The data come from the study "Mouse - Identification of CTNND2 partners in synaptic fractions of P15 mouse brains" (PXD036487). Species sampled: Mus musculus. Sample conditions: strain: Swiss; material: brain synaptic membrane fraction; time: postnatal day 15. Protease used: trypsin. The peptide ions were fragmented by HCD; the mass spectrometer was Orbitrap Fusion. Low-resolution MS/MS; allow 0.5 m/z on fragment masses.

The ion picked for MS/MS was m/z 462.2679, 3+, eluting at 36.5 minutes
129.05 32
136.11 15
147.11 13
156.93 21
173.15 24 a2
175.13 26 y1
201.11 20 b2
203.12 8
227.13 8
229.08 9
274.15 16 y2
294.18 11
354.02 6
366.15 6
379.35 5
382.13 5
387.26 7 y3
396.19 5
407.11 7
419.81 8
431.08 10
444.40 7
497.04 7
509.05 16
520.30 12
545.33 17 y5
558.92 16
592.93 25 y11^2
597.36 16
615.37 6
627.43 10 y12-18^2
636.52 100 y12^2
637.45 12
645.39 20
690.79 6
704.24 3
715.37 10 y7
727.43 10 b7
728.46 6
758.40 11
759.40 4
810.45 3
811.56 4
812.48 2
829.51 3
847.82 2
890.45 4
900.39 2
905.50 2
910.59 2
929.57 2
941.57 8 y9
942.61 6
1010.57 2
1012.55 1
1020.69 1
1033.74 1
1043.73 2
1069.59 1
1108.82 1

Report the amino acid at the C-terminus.
Arginine, i.e. R.

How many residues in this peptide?
It has 13 residues.

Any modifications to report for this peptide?
No modifications to list.

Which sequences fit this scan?
ISSRPEGIASIVR [secure]

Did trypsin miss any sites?
No site was missed.

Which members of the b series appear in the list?
b2 and b7.

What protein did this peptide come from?
MKIAA0297 protein (Tecpr2, Q6ZQE1), residues 359 to 371.

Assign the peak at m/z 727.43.
The peak at m/z 727.43 is the ion b7, which here means the first 7 residues (ISSRPEG), charge 1+.